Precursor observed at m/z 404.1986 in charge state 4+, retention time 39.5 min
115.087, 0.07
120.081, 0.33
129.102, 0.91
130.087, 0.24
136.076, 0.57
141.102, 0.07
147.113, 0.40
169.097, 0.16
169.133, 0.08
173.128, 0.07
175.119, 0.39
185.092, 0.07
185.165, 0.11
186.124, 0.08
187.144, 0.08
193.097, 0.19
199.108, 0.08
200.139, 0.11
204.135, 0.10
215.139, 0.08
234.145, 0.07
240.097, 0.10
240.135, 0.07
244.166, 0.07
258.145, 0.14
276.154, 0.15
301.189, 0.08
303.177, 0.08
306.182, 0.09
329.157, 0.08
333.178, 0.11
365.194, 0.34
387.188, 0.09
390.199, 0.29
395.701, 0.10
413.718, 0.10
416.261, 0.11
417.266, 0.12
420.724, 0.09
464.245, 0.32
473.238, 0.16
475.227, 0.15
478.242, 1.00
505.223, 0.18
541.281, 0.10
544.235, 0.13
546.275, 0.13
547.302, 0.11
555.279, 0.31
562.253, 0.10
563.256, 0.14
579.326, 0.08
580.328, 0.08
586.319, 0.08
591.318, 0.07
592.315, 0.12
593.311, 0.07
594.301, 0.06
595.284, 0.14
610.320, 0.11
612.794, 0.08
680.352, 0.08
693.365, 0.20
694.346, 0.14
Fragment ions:
120.081	Imm-F
129.102	y1-H2O
130.087	y1-NH3
147.113	y1
258.145	y2-H2O
276.154	y2
329.157	b3
333.178	y3
365.194	b6 2+
390.199	y4
413.718	b7 2+
478.242	b8 2+
505.223	y5
544.235	y6-H2O
546.275	b10-H2O 2+
555.279	b10 2+
562.253	y6
612.794	b11 2+
Best hit: DRGPFRPEPGDGGEK
ID confidence: 0.99
Mods: none | Chemical formula: C68H104N22O24 | Precursor mass error: +3.7 ppm | Bonds covered: 10 of 14 | Protein: YLP motif-containing protein 1 (YLPM1, P49750) | Precursor neutral mass: 1612.765 Da

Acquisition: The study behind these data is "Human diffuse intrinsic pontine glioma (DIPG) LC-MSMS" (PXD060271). Sample organism: Homo sapiens. The proteins were cleaved with trypsin. The instrument was Q Exactive HF, and the fragmentation method was HCD.